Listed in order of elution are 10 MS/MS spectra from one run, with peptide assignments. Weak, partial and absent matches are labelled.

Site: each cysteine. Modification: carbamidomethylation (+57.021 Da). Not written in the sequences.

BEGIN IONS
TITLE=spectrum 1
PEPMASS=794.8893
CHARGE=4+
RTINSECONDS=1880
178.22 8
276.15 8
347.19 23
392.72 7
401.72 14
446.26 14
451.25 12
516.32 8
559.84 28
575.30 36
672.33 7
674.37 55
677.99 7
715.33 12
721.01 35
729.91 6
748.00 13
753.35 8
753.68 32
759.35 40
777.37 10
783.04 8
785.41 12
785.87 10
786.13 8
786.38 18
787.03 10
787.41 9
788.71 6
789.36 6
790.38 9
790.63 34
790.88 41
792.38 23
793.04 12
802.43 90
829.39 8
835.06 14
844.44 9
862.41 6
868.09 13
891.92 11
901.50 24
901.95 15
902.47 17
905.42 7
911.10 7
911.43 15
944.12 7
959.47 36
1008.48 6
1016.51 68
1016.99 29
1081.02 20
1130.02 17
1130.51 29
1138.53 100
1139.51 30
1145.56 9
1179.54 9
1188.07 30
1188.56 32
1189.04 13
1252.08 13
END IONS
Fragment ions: 276.15 y2 +EK | 1145.56 y10 | 790.38 prec-NH3++++ | 790.63 prec-NH3++++ 13C | 790.88 prec-NH3++++ 13C2
Assignment: ATADTCQSIQNLFGIPAELMEPSQSLPEK selected as M+1, toss-up

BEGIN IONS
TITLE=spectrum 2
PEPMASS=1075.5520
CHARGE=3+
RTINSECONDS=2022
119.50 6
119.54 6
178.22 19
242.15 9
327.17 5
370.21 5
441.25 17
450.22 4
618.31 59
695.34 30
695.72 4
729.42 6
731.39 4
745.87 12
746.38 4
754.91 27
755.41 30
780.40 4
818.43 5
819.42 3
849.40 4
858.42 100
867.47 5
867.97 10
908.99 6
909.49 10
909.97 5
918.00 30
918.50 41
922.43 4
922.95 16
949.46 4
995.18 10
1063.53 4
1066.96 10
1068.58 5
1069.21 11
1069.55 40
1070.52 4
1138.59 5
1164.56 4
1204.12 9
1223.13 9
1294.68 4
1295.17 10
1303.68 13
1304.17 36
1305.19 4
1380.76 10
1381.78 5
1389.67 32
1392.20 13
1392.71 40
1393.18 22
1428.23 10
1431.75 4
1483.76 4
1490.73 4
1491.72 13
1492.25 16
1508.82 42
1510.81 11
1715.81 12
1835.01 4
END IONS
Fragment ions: 450.22 y4 | 618.31 y6 +PA | 731.39 y7 +L | 818.43 y8 +S | 949.46 y9 +M | 1164.56 y11 +SQ | 1389.67 y13 +PQ | 695.34 y13++ | 1490.73 y14 +T | 745.87 y14++ | 1715.81 y16 +PQ | 858.42 y16++ | 922.43 y17++ +Q | 1392.20 y25++ | 1491.72 y27++ +QA | 242.15 b2 +LQ | 370.21 b3 +Q | 441.25 b4 +A | 780.40 b7 +PNQ | 1380.76 b12 | 1508.82 b13 +Q | 754.91 b13++ | 867.47 b15++ +PQ | 1835.01 b16 +T | 918.00 b16++ | 1303.68 b23++ | 849.40 y16-H2O++ | 908.99 b16-H2O++ | 909.49 b16-NH3++ | 1294.68 b23-H2O++ | 1295.17 b23-NH3++ | 1069.21 prec-H2O+++ | 1069.55 prec-NH3+++ | 327.17 int(PQT) | 729.42 int(PKIYVQ) | 746.38 y14++ 13C | 755.41 b13++ 13C | 867.97 b15++ 13C | 909.97 b16-NH3++ 13C | 918.50 b16++ 13C | 922.95 y17++ 13C | 1304.17 b23++ 13C | 1381.78 b12 13C | 1392.71 y25++ 13C
Assignment: LQQAPNQPKIYVQPQTPQSQMSLPASSEK selected as M+1, likely; or LQQAPNQPKIYVQ[Deamidated]PQTPQSQMSLPASSEK, long shot
The extra dalton could be deamidation or an isotope peak.

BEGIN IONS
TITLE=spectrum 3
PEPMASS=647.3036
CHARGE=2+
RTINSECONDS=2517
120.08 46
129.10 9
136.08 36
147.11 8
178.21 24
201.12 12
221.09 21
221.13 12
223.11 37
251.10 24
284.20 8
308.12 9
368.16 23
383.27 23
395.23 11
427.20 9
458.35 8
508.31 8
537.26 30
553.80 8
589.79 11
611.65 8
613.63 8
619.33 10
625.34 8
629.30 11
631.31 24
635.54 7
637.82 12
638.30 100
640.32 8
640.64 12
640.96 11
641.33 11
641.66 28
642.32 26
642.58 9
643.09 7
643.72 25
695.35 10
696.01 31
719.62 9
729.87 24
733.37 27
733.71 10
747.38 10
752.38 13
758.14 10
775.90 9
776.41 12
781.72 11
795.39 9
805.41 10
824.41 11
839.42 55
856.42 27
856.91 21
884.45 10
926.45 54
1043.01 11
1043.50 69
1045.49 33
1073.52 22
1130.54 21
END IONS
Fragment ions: 147.11 y1 +K | 752.38 y6 | 1073.52 y9 +SSF | 537.26 y9++ | 1130.54 y10 +G | 221.09 b2 +YG | 308.12 b3 +S | 129.10 y1-H2O | 638.30 prec-H2O++ | 120.08 immonium F | 136.08 immonium Y
Assignment: YGSSFYALEEK, likely

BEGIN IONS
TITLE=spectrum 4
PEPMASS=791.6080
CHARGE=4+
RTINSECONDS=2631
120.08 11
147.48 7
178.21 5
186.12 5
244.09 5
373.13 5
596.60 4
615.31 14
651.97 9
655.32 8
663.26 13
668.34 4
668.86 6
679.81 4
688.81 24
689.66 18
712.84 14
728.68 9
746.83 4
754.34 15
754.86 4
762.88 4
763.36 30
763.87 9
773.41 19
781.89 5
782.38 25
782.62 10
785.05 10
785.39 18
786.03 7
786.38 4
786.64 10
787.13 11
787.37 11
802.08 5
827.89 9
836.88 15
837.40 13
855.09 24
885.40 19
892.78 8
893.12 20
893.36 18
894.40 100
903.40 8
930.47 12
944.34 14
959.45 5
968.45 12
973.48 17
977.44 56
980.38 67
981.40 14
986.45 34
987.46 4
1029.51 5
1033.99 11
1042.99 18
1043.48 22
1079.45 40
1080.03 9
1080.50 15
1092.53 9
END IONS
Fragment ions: 663.26 y5 | 893.36 y7 +TE | 980.38 y8 +S | 1079.45 y9 +V | 688.81 y12++ +PSL | 655.32 b12++ | 712.84 b13++ +D | 763.36 b14++ +T | 836.88 b15++ +F | 894.40 b16++ +D | 596.60 b16+++ | 986.45 b18++ +PS | 1042.99 b19++ +L | 1092.53 b20++ +V | 728.68 b20+++ | 679.81 y12-H2O++ | 827.89 b15-H2O++ | 885.40 b16-H2O++ | 977.44 b18-H2O++ | 1033.99 b19-H2O++ | 120.08 immonium F | 763.87 b14++ 13C | 981.40 y8 13C | 1043.48 b19++ 13C
Assignment: HTAPVSPHSTFFDTFDPSLVSTEDEEDR, very likely
Theoretical neutral mass: 3162.4054 Da | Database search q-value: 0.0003

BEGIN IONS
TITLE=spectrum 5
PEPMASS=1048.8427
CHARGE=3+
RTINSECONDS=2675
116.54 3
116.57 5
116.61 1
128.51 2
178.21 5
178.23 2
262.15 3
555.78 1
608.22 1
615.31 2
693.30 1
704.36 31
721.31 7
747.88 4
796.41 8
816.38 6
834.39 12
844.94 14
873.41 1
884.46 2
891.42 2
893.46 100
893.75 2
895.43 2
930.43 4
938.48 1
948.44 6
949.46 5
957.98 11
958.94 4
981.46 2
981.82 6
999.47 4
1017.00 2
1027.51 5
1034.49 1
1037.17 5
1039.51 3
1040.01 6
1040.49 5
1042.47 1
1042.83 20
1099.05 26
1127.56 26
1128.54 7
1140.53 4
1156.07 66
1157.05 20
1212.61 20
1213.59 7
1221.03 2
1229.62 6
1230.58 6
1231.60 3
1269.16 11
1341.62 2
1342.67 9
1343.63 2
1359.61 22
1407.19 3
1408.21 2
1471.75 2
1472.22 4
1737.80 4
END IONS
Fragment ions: 262.15 y2 +SR | 555.78 y9++ | 704.36 y12++ +PSL | 747.88 y13++ +S | 796.41 y14++ +P | 844.94 y15++ +P | 893.46 y16++ +P | 957.98 y17++ +E | 1099.05 y20++ +PGQ | 1127.56 y21++ +G | 1156.07 y22++ +G | 1212.61 y23++ +L | 1269.16 y24++ +L | 1342.67 y25++ +M[Oxidation] | 1407.19 y26++ +E | 938.48 y26+++ | 1471.75 y27++ +E | 608.22 b5 | 721.31 b6 +L | 834.39 b7 +L | 891.42 b8 +G | 948.44 b9 +G | 1230.58 b12 +PGQ | 1359.61 b13 +E | 1737.80 b17 | 884.46 y16-H2O++ | 949.46 y17-NH3++ | 816.38 b7-H2O | 873.41 b8-H2O | 930.43 b9-H2O | 1341.62 b13-H2O | 1027.51 prec-CH4SO+++ | 1042.83 prec-H2O+++
Assignment: TTEEM[Oxidation]LLGGPGQEPPPSPSLDDYVRSISR, near certain
Theoretical neutral mass: 3143.5081 Da | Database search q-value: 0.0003

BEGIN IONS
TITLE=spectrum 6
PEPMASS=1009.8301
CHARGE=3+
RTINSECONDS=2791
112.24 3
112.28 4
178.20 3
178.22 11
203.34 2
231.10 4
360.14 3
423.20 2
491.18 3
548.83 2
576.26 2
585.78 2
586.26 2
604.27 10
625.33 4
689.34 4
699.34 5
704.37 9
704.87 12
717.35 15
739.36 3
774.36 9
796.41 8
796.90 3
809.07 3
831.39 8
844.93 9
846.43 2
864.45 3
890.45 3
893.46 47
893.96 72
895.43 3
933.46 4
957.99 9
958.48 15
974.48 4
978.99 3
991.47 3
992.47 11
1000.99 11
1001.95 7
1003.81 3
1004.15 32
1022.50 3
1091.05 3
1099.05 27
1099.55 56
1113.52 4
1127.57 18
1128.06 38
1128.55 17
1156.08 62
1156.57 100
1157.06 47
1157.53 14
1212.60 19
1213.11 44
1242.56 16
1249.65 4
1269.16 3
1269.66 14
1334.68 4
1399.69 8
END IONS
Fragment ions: 704.37 y12++ | 796.41 y14++ +PS | 844.93 y15++ +P | 893.46 y16++ +P | 957.99 y17++ +E | 1099.05 y20++ +PGQ | 1127.57 y21++ +G | 1156.08 y22++ +G | 1212.60 y23++ +L | 1269.16 y24++ +L | 1334.68 y25++ +M | 231.10 b2 +TE | 360.14 b3 +E | 491.18 b4 +M | 604.27 b5 +L | 717.35 b6 +L | 774.36 b7 +G | 831.39 b8 +G | 1113.52 b11 +PGQ | 1242.56 b12 +E | 739.36 y13-NH3++ | 586.26 b5-H2O | 699.34 b6-H2O | 1003.81 prec-H2O+++ | 1004.15 prec-NH3+++ | 704.87 y12++ 13C | 796.90 y14++ 13C | 893.96 y16++ 13C | 958.48 y17++ 13C | 1099.55 y20++ 13C | 1128.06 y21++ 13C | 1128.55 y21++ 13C2 | 1156.57 y22++ 13C | 1157.06 y22++ 13C2 | 1213.11 y23++ 13C
Assignment: TEEMLLGGPGQEPPPSPSLDDYVRSISR, very likely
Theoretical neutral mass: 3026.4655 Da | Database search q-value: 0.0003

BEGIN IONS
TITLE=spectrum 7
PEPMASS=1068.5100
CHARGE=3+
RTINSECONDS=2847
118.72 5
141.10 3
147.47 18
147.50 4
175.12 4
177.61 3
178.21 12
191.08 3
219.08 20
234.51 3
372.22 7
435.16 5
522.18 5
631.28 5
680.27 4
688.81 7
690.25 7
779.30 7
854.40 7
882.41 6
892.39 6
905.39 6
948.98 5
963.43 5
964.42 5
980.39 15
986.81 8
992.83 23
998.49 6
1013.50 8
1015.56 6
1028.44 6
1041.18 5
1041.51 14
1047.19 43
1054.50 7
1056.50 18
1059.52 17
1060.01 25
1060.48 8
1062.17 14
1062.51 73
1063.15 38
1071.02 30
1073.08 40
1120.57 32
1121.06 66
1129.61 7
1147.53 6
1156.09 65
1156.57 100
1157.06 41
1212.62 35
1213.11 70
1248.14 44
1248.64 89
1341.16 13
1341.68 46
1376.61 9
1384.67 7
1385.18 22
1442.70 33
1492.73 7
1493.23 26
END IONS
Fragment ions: no assignments
Assignment: no confident match

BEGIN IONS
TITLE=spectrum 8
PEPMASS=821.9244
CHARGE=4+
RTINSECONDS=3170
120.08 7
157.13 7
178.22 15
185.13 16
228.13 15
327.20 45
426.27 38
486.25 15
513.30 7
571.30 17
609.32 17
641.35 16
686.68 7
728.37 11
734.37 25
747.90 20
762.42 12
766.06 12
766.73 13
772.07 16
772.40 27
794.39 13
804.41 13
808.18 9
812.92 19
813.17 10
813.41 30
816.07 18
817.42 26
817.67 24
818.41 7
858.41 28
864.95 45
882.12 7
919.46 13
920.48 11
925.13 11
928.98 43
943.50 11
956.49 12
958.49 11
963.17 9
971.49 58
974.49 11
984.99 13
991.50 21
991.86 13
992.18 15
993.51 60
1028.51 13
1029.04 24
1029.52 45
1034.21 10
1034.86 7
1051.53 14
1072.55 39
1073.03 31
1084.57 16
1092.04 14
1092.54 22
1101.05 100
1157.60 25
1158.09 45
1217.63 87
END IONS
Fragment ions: 747.90 y12++ | 864.95 y14++ +SF | 928.98 y15++ +Q | 993.51 y16++ +E | 1029.04 y17++ +A | 1072.55 y18++ +S | 1101.05 y19++ +G | 734.37 y19+++ | 1157.60 y20++ +L | 772.07 y20+++ | 882.12 y23+++ +CGL | 1034.21 y27+++ | 185.13 b2 +AL | 513.30 b5 +SQL | 641.35 b6 +Q | 858.41 b8 +CG | 971.49 b9 +L | 1084.57 b10 +L | 812.92 y13-NH3++ | 920.48 y15-NH3++ | 984.99 y16-NH3++ | 1092.04 y19-H2O++ | 1092.54 y19-NH3++ | 157.13 a2 | 943.50 a9 | 817.42 prec-H2O++++ | 817.67 prec-NH3++++ | 120.08 immonium F | 772.40 y20+++ 13C | 813.41 y13-NH3++ 13C | 1029.52 y17++ 13C | 1073.03 y18++ 13C | 1158.09 y20++ 13C
Assignment: ALSQLQCGLLGSAEQSFLQLEQENHSLKR, very likely
Theoretical neutral mass: 3283.6619 Da | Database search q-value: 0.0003

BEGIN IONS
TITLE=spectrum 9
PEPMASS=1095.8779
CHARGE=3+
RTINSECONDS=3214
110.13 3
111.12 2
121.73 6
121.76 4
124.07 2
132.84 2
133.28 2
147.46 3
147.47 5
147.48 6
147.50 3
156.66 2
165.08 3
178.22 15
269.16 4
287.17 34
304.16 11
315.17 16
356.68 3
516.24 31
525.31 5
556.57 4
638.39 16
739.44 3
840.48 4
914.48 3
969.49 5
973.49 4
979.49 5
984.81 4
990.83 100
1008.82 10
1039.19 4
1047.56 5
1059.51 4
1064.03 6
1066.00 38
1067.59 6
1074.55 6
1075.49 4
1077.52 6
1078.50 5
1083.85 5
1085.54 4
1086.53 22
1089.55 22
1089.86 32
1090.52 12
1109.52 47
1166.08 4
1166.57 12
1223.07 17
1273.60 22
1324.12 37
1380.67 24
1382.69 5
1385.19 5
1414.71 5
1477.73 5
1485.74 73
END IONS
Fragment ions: 304.16 y2 +ER | 516.24 y4 +PD | 1066.00 y18++ | 1109.52 y19++ +S | 1166.08 y20++ +L | 1223.07 y21++ +N | 1273.60 y22++ +T | 1324.12 y23++ +T | 1380.67 y24++ +L | 1485.74 y26++ +PL | 315.17 b4 | 525.31 b6 +PL | 638.39 b7 +L | 739.44 b8 +T | 840.48 b9 +T | 1067.59 b11 +NL | 1385.19 b26++ | 1077.52 y19-CH4SO++ | 287.17 a4 | 1089.55 prec-H2O+++ | 1089.86 prec-NH3+++ | 1166.57 y20++ 13C
Assignment: GSGIPLLTTNLSPQCLSLLHAM[Oxidation]VAYDPDER selected as M+1, likely

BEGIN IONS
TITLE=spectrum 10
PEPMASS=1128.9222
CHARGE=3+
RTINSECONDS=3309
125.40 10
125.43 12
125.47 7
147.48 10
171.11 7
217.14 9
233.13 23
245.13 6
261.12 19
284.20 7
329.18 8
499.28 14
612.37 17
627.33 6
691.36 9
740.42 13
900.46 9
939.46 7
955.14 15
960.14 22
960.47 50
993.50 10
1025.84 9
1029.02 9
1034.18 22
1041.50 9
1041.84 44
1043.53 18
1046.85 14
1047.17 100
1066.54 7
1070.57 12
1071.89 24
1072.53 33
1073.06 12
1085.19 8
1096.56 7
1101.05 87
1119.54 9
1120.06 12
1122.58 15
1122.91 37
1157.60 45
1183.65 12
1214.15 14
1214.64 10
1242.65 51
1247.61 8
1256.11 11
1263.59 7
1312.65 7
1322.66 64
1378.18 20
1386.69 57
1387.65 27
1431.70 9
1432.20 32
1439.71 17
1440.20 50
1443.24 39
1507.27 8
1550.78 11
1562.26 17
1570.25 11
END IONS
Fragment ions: 627.33 y10++ | 691.36 y11++ +Q | 993.50 y16++ | 1029.02 y17++ +A | 1072.53 y18++ +S | 1101.05 y19++ +G | 1157.60 y20++ +L | 1242.65 y22++ +GL | 1322.66 y23++ +C | 1386.69 y24++ +Q | 1443.24 y25++ +L | 1507.27 y26++ +Q | 1550.78 y27++ +S | 1034.18 y27+++ | 1071.89 y28+++ +L | 171.11 b2 +VA | 284.20 b3 +L | 499.28 b5 +SQ | 612.37 b6 +L | 740.42 b7 +Q | 900.46 b8 +C | 1070.57 b10 +GL | 1183.65 b11 +L | 1378.18 y24-NH3++ | 939.46 b9-H2O | 1432.20 b26-H2O++ | 1122.58 prec-H2O+++ | 1122.91 prec-NH3+++ | 329.18 int(LSQ)
Assignment: VALSQLQCGLLGSAEQSFLQLEQENHSLKR selected as M+1, near certain
Theoretical neutral mass: 3382.7303 Da | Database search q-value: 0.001

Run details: Synthetic tryptic peptides representing human proteins were made in pools of about 1,000 peptides and measured by LC-MS/MS. Runs differ by peptide pool and by fragmentation method (HCD, CID, ETD, EThCD), to build a spectral library for deep-learning spectrum prediction. Experimental condition: run type: standard; material: synthetic tryptic peptide pool. The mass spectrometer used was Orbitrap Fusion ETD, with HCD as the fragmentation method. Material: synthetic peptides.